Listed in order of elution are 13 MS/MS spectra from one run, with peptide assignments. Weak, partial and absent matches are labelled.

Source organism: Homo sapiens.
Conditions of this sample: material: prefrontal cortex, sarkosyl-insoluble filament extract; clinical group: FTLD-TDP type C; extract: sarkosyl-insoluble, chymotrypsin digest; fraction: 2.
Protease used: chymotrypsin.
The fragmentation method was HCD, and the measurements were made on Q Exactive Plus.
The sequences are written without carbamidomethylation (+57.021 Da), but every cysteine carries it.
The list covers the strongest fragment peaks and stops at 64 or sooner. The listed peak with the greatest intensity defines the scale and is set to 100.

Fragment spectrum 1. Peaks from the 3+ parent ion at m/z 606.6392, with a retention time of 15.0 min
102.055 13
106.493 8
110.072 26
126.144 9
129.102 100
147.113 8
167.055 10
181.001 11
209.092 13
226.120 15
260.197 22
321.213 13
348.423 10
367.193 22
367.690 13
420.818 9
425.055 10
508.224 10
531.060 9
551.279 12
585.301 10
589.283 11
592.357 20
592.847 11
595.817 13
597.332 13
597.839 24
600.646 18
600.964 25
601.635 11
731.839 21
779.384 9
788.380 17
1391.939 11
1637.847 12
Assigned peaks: -
Call: no reliable match
Neutral mass: 1816.896 Da

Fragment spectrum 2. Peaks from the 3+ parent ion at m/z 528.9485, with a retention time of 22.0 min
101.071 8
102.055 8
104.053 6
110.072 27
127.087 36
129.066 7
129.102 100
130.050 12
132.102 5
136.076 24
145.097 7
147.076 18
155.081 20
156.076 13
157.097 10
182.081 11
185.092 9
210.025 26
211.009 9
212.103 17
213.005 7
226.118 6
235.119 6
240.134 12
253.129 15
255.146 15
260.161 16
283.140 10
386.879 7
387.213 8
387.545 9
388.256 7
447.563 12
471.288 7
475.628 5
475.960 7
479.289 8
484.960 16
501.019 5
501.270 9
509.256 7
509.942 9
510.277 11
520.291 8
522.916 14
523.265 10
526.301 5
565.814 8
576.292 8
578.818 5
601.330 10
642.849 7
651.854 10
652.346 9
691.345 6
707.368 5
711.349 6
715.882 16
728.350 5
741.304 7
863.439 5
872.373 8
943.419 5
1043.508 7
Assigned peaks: -
Call: unassigned
Neutral mass: 1583.824 Da

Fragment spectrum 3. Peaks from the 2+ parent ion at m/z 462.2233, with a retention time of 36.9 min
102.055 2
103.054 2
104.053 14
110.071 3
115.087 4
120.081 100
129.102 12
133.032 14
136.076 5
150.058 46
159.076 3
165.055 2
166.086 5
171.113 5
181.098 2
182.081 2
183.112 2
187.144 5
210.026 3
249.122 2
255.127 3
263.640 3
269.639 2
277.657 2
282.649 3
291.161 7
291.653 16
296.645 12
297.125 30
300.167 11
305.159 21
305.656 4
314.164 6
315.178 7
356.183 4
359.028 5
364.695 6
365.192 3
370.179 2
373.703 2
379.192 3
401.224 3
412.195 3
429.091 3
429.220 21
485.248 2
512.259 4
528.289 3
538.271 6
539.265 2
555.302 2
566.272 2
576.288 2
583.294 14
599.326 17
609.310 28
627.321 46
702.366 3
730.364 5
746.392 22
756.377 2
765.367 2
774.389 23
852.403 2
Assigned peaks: y1 = 150.058 | y2 = 297.125 | y6 = 765.367 | y7 = 852.403 | b2 = 159.076 | b3 = 315.178 | b4 = 429.220 | b5 2+ = 263.640 | b6 = 627.321 | b6 2+ = 314.164 | b7 = 774.389 | b4-NH3 = 412.195 | b5-NH3 2+ = 255.127 | b6-H2O = 609.310 | b6-H2O 2+ = 305.159 | b7-H2O = 756.377 | a4 = 401.224 | a6 = 599.326 | a7 = 746.392 | internal-TF = 249.122 | imm(M) = 104.053 | imm(F) = 120.081
Call: ASRNPTFM
How sure: 90%
Other candidates: none found
Elemental formula: C39H62N12O12S | Neutral mass: 922.432 Da

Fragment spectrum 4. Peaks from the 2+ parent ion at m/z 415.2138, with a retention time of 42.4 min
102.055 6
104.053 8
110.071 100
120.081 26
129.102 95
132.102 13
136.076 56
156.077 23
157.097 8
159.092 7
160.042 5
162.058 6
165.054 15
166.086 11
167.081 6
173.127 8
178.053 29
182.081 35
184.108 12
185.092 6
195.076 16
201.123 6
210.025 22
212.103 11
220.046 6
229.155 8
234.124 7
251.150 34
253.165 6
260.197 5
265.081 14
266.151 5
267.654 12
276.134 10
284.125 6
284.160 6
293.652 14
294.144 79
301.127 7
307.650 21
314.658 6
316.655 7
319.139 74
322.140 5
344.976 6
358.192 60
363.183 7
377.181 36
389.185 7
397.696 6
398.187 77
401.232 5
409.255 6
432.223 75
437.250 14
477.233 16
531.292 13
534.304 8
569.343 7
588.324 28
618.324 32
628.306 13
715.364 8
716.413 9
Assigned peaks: y1 = 182.081 | y2 = 319.139 | y3 = 432.223 | y4 = 531.292 | y4 2+ = 266.151 | y5 = 618.324 | y6 2+ = 358.192 | b2 = 212.103 | y2-H2O = 301.127 | b2-NH3 = 195.076 | a2 = 184.108 | internal-PSV = 284.160 | internal-SVLH = 437.250 | internal-PSVLH = 534.304 | imm(H) = 110.071 | imm(Y) = 136.076
Call: NPSVLHY
How sure: 99%
Other candidates: none found
Elemental formula: C38H56N10O11 | Neutral mass: 828.413 Da

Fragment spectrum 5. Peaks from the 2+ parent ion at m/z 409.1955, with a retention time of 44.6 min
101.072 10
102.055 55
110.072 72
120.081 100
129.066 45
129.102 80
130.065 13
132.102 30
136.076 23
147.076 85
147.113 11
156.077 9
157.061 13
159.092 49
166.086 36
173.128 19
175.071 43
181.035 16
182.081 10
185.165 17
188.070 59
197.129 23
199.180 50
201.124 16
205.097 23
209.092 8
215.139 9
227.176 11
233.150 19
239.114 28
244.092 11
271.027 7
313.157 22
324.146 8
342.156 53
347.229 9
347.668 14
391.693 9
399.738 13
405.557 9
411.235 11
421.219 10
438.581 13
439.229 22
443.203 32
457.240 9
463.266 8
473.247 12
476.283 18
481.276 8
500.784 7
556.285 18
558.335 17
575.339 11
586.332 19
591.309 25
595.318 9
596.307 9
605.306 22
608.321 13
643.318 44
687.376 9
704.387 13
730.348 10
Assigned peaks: y1 = 205.097 | y2 = 342.156 | y3 = 443.203 | y4 = 556.285 | y5 = 643.318 | y6 = 730.348 | b2 = 175.071 | y2-H2O = 324.146 | y5-H2O 2+ = 313.157 | b2-H2O = 157.061 | b3-H2O = 244.092 | a2 = 147.076 | internal-SLTH = 439.229 | imm(H) = 110.072 | imm(W) = 159.092
Call: SSSLTHW
How sure: 98%
Other candidates: none found
Elemental formula: C36H52N10O12 | Neutral mass: 816.376 Da

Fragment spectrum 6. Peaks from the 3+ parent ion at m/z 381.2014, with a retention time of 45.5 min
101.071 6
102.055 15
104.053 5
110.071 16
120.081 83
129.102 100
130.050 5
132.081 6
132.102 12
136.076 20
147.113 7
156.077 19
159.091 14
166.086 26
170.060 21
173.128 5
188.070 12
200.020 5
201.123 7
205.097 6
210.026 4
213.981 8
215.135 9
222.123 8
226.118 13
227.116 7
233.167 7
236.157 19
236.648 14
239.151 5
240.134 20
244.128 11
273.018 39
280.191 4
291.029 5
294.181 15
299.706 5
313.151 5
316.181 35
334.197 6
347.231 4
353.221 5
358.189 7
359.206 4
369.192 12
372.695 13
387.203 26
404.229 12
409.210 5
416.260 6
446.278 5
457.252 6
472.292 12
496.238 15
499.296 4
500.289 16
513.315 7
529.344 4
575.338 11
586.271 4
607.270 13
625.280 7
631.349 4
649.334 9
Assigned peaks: y1 = 166.086 | y2 = 294.181 | y3 = 409.210 | y4 = 496.238 | y5 = 625.280 | b3 = 404.229 | y5-H2O = 607.270 | b2-H2O = 239.151 | b2-NH3 = 240.134 | b2-H2O 2+ = 120.081 | b3-NH3 = 387.203 | b4-H2O = 499.296 | b4-NH3 = 500.289 | b6-H2O 2+ = 358.189 | a1 = 101.071 | imm(E) = 102.055
Call: QKFIESDKF
How sure: 99%
Other candidates: none found
Elemental formula: C53H80N12O16 | Neutral mass: 1140.582 Da

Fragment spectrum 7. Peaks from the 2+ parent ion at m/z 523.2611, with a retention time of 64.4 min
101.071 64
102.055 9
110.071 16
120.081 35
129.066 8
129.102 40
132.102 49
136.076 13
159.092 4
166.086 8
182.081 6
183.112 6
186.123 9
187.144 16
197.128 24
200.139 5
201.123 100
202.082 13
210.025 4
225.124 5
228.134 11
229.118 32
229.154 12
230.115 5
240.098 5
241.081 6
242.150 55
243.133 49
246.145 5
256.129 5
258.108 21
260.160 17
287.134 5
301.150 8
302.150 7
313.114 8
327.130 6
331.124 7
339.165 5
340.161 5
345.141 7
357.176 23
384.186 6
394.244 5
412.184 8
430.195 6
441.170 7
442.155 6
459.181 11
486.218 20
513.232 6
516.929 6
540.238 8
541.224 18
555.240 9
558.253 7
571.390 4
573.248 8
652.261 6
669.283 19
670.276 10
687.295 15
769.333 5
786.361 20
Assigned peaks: y1 = 132.102 | y2 = 260.160 | b2 = 229.118 | b3 = 357.176 | b4 = 486.218 | b5 = 573.248 | b6 = 687.295 | b7 = 786.361 | y2-H2O = 242.150 | y2-NH3 = 243.133 | b3-H2O = 339.165 | b5-H2O = 555.240 | b6-H2O = 669.283 | b7-NH3 = 769.333 | a2 = 201.123 | internal-VQ-CO = 200.139 | internal-SN = 202.082 | internal-VQ = 228.134 | internal-QE-CO = 230.115 | internal-QE-H2O = 240.098 | internal-QE = 258.108 | internal-SNV = 301.150 | internal-ESN-H2O = 313.114 | internal-QES-H2O = 327.130 | internal-ESN = 331.124 | internal-QES = 345.141 | internal-ESNV = 430.195 | internal-QESN = 459.181 | imm(Q) = 101.071 | imm(E) = 102.055
Call: DLQESNVQL
How sure: 99%
Other candidates: none found
Elemental formula: C43H72N12O18 | Neutral mass: 1044.508 Da

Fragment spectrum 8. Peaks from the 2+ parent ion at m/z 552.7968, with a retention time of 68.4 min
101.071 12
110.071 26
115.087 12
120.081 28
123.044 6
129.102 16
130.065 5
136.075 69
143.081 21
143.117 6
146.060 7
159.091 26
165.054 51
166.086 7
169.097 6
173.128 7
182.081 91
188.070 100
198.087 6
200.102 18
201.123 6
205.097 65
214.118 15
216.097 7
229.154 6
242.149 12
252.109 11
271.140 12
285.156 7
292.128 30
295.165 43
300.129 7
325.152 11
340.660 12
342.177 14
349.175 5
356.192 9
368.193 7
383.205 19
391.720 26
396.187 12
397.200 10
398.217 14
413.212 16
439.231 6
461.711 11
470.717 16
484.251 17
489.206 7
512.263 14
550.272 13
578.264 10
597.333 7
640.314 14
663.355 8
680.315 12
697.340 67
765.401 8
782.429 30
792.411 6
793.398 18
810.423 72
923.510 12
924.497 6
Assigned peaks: y1 = 182.081 | y2 = 295.165 | b3 = 398.217 | b4 = 512.263 | b5 = 640.314 | b6 = 697.340 | b6 2+ = 349.175 | b7 = 810.423 | b8 = 923.510 | b6-NH3 = 680.315 | b6-NH3 2+ = 340.660 | b7-H2O = 792.411 | b7-NH3 = 793.398 | b7-NH3 2+ = 397.200 | a7 = 782.429 | internal-HN = 252.109 | internal-NQG = 300.129 | internal-NQGI = 413.212 | imm(Q) = 101.071 | imm(H) = 110.071 | imm(F) = 120.081 | imm(Y) = 136.075
Call: FLHNQGIIY
How sure: 95%
Other candidates: none found
Elemental formula: C53H77N13O13 | Neutral mass: 1103.579 Da

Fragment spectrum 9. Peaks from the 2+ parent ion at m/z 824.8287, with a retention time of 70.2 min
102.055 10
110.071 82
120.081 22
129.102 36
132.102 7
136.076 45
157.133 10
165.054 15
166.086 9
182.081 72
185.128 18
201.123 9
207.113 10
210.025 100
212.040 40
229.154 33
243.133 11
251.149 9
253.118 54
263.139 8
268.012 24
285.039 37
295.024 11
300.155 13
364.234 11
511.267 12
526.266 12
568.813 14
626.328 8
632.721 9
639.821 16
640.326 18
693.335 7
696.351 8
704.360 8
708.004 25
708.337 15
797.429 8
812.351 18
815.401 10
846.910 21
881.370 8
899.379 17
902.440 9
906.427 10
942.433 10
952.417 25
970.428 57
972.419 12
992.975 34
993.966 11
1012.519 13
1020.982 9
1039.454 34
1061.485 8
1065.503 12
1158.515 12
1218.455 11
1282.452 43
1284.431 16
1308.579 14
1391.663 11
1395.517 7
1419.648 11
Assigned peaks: -
Call: none found
Neutral mass: 1647.643 Da

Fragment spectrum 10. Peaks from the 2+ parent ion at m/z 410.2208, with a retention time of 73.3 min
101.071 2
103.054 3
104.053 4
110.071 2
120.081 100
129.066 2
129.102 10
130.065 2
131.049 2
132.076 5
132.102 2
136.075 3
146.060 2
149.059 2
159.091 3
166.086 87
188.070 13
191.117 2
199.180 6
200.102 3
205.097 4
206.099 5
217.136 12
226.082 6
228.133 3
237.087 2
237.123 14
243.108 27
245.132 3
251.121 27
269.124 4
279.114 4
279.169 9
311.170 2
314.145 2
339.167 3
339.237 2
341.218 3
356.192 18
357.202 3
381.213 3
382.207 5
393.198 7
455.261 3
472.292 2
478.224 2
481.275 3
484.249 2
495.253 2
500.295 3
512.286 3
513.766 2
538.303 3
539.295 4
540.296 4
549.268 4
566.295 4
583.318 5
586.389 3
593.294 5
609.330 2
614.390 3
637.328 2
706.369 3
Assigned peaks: y1 = 166.086 | y2 = 237.123 | b2 = 243.108 | b3 = 356.192 | b4 = 455.261 | b5 = 512.286 | b6 = 583.318 | b2-NH3 = 226.082 | b3-NH3 = 339.167 | b5-NH3 = 495.253 | b6-NH3 = 566.295 | b7-NH3 = 637.328 | internal-GA = 129.066 | internal-GAA = 200.102 | internal-VGA = 228.133 | internal-QLV = 341.218 | imm(Q) = 101.071 | imm(F) = 120.081
Call: NQLVGAAF
How sure: 95%
Other candidates: none found
Elemental formula: C37H58N10O11 | Neutral mass: 818.427 Da

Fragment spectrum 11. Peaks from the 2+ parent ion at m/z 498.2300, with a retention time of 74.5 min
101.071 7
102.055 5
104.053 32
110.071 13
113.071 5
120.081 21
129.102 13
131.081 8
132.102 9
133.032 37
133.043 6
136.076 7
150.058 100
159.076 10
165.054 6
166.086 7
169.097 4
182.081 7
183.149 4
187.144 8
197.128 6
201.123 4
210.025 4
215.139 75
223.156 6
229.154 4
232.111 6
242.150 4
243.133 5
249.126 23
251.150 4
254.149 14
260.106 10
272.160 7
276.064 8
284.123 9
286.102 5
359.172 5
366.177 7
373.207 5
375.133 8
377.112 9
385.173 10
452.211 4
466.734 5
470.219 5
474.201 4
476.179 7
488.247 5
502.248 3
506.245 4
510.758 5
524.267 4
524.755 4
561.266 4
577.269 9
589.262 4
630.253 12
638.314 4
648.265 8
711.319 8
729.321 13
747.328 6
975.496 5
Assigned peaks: -
Call: unidentified
Neutral mass: 994.445 Da

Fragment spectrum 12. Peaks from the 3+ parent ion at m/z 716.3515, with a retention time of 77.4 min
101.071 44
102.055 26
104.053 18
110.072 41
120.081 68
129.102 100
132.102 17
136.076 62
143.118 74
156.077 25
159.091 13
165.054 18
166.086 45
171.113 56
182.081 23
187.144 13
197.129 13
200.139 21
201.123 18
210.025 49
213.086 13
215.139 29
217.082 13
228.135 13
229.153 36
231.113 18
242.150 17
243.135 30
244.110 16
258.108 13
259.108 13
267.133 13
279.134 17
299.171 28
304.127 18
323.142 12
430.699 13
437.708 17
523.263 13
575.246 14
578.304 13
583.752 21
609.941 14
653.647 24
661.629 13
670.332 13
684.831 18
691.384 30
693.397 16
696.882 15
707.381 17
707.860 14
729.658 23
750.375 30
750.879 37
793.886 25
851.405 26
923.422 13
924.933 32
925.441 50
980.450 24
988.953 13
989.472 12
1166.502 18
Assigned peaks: y1 = 132.102 | y13 2+ = 750.375 | y14 2+ = 793.886 | y15 2+ = 851.405 | y16 2+ = 924.933 | y17 2+ = 988.953 | b2 = 171.113 | b3 = 299.171 | y2-H2O = 243.135 | y17-NH3 2+ = 980.450 | a2 = 143.118 | imm(Q) = 101.071 | imm(E) = 102.055 | imm(F) = 120.081 | imm(W) = 159.091 | y13 2+ M+1 = 750.879 | y16 2+ M+1 = 925.441
Call: AVQFDSPEWERTPGSAKEL
How sure: 90%
Other candidates: none found
Elemental formula: C95H143N25O32 | Neutral mass: 2146.033 Da

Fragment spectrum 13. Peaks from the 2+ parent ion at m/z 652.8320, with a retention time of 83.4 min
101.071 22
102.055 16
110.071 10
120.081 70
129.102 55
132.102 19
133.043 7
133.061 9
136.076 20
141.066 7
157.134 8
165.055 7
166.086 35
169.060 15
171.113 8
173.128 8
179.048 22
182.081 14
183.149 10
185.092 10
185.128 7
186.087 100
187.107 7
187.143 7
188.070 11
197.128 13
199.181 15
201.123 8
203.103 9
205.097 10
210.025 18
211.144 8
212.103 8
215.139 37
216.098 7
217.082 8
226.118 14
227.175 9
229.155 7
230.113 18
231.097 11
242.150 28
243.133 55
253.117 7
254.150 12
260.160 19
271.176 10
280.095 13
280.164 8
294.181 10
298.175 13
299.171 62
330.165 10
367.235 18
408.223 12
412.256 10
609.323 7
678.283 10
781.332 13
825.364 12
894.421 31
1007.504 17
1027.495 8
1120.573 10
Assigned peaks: y1 = 132.102 | y2 = 260.160 | b2 = 243.133 | b3 = 330.165 | y2-H2O = 242.150 | b6-H2O = 609.323 | b10-H2O = 1027.495 | a2 = 215.139 | imm(Q) = 101.071 | imm(E) = 102.055
Call: LESPLSSETTQL
How sure: 80%
Other candidates: something unlisted (confidence 20%)
Neutral mass: 1303.649 Da